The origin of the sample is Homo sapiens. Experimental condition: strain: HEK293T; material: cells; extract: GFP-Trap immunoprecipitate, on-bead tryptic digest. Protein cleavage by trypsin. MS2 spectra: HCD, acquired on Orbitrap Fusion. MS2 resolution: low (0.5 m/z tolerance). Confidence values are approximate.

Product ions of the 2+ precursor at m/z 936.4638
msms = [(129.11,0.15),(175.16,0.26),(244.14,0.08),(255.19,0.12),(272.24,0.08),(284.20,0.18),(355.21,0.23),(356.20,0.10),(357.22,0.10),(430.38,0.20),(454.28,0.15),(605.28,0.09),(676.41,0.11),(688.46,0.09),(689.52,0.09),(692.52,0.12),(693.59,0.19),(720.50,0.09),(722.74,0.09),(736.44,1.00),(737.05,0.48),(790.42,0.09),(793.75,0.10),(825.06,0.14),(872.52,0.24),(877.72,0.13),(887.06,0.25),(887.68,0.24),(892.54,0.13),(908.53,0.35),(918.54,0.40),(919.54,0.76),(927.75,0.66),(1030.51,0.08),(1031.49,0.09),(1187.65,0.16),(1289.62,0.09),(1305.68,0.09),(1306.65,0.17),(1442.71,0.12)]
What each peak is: 175.16 y1 +R; 272.24 y2 +P; 430.38 y4 +AS; 887.68 y8; 1187.65 y12; 736.44 y15(2+) +AGR; 887.06 y18(2+) +SVD; 1442.71 b15; 255.19 y2-NH3; 454.28 b5-H2O; 927.75 parent-H2O(2+)
Proposed peptide: VSVDAGRGGGESLQEASPR (very likely)
Mods: none
Elemental formula: C75H126N26O30
Precursor error: -0.1 ppm
Share of listed intensity explained: 39%
Bond coverage: 7 of 18
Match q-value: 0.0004
Species: Homo sapiens
Precursor neutral mass: 1870.913 Da
Residues whose order the peaks leave open: S2-D4, A5-R7, G8-E11, S12-E15, A16-S17